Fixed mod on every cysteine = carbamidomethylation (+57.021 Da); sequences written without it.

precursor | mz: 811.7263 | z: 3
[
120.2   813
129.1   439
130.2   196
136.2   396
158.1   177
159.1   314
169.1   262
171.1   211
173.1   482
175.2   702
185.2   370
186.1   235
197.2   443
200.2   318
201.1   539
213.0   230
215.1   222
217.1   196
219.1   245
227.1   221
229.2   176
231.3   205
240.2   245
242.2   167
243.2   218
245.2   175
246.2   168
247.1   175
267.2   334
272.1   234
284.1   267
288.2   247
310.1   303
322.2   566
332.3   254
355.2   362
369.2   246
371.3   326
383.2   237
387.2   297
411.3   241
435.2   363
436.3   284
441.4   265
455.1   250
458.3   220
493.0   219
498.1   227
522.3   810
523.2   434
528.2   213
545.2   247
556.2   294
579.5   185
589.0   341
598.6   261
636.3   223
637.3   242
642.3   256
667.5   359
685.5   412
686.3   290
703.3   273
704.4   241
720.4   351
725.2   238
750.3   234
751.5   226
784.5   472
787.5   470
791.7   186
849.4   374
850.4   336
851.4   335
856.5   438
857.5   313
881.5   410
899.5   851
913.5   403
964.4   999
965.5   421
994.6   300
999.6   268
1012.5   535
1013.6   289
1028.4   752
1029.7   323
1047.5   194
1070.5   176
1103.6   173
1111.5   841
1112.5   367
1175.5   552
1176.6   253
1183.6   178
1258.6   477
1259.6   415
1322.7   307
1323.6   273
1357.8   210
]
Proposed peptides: {"EKASEGTPVIVFFDEM(+15.99)DSIFR": 0.99}
Modified residues: oxidation on M16
Formula: C109H165N25O36S
Backbone bonds with an ion: 14 of 20
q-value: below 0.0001
From protein: Proteasome-associated ATPase (mpa, A0QZ54)
Fragment matches: 120.2 [Imm-F], 158.1 [y1-NH3], 175.2 [y1], 240.2 [b2-H2O], 322.2 [y2], 435.2 [y3], 522.3 [y4], 528.2 [b5-NH3], 545.2 [b5], 556.2 [b11++], 637.3 [y5], 703.3 [b7], 784.5 [y6], 881.5 [b9-H2O], 899.5 [b9], 913.5 [y7], 1012.5 [b10], 1013.6 [b10 M+1], 1028.4 [y8], 1047.5 [b19-H2O++], 1111.5 [b11], 1112.5 [b11 M+1], 1175.5 [y9], 1176.6 [y9 M+1], 1258.6 [b12], 1259.6 [b12 M+1], 1322.7 [y10], 1323.6 [y10 M+1]

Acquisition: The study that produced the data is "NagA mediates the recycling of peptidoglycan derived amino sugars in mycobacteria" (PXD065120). Sample species: Mycolicibacterium smegmatis. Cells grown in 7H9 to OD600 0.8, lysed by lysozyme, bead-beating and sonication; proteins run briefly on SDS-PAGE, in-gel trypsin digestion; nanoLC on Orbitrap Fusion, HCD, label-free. Recorded for this sample: material: whole cells; medium: Middlebrook 7H9; time: mid-exponential phase (OD600 0.8); genotype: nagA deletion mutant. Digest: trypsin. What were the spectra measured on? Orbitrap Fusion. Fragment masses are of low resolution, good to about 0.5 m/z.